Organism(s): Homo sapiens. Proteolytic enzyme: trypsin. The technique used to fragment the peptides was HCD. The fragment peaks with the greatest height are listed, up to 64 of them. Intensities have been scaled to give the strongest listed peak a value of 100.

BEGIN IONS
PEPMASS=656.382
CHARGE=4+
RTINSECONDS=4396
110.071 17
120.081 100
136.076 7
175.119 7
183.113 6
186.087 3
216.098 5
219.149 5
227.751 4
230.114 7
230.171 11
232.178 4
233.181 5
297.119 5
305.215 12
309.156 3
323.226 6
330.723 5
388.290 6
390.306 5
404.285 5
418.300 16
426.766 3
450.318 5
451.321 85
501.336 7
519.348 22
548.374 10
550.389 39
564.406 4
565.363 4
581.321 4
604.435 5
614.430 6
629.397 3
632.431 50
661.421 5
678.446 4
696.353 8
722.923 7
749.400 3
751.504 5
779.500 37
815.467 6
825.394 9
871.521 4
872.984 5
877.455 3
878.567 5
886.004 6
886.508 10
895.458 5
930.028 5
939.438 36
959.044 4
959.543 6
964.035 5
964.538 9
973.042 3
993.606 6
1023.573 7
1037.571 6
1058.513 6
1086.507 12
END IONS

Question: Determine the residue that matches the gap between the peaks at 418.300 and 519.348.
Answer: Peak-to-peak difference 101.048; matches threonine (T), residue mass 101.048.

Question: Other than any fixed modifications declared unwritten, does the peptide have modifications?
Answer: Yes, namely a TMTpro tag on the N-terminus, deamidation on N6 and a TMTpro tag on K18.

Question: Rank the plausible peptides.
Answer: (tmtpro)-LTLFVN(deam)GQPRPLESSQVK(tmtpro)
Confidence: 99%

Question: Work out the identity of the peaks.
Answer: {"120.081": "immonium F", "186.087": "int. GQ", "216.098": "int. SQ", "305.215": "cleaved tag", "390.306": "a1", "418.300": "b1", "451.321": "y1", "501.336": "b2-H2O", "519.348": "b2", "550.389": "y2", "604.435": "a3", "632.431": "b3", "661.421": "y3-NH3", "678.446": "y3", "722.923": "y10 2+", "751.504": "a4", "779.500": "b4", "815.467": "y12 2+", "872.984": "y13 2+", "878.567": "b5", "886.004": "b13 2+", "886.508": "b13 2+ isotope", "964.035": "b15-H2O 2+", "964.538": "y6-NH3", "973.042": "b15 2+", "993.606": "b6"}

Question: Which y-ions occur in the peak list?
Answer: y1, y2, y3, y10, y12 and y13.

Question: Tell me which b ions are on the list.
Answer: b1, b2, b3, b4, b5, b6, b13 and b15.